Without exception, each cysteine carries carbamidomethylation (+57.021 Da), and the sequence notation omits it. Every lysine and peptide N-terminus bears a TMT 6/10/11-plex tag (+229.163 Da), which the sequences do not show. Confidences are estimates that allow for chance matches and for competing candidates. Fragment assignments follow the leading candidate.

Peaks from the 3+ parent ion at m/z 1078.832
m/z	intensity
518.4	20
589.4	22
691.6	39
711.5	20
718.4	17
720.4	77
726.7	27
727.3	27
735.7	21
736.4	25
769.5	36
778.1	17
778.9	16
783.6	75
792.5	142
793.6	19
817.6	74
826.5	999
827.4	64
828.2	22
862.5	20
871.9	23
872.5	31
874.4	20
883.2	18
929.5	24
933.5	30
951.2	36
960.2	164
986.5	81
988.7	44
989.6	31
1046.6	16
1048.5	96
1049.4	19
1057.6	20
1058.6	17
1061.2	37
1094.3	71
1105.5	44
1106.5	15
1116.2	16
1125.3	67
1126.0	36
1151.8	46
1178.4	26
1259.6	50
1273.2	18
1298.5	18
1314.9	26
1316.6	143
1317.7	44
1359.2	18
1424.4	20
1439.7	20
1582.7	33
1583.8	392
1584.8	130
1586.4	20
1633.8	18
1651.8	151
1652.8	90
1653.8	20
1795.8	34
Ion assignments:
m/z 518.4: y6
m/z 718.4: y8 +EA
m/z 872.5: y10 +PG
m/z 929.5: y11 +G
m/z 986.5: y12 +G
m/z 1057.6: y13 +A
m/z 1439.7: y18
m/z 720.4: y18²⁺
m/z 1651.8: y20 +PD
m/z 826.5: y20²⁺
m/z 960.2: y23²⁺ +PGI
m/z 988.7: y24²⁺ +G
m/z 1094.3: y27²⁺ +GPG
m/z 1151.8: y28²⁺ +D
m/z 1424.4: y35²⁺
m/z 933.5: b9
m/z 1048.5: b10 +D
m/z 1105.5: b11 +G
m/z 1259.6: b13 +PG
m/z 1316.6: b14 +G
m/z 1583.8: b17 +PGI
m/z 792.5: b17²⁺
m/z 1795.8: b19 +PD
m/z 711.5: y18-H2O²⁺
m/z 817.6: y20-H2O²⁺
m/z 1049.4: b10 13C
m/z 1058.6: y13 13C
m/z 1106.5: b11 13C
m/z 1317.7: b14 13C
m/z 1584.8: b17 13C
m/z 1652.8: y20 13C
ID: GTGGSTGDADGPGGPGIPDGPGGNAGGPGEAGATGGR, probability 99%
Molecular formula: C127[13C]4H205N42[15N]O53
Theoretical neutral mass: 3233.4772 Da
Matched intensity: 77%
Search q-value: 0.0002
Observed mass: 3233.474 Da

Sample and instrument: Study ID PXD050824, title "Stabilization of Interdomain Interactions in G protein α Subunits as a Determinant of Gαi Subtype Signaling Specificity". The sample was obtained from Homo sapiens. Digestion enzyme: trypsin. Fragment spectra were generated by CID and measured on Orbitrap Fusion. Low-resolution MS/MS; allow 0.5 m/z on fragment masses.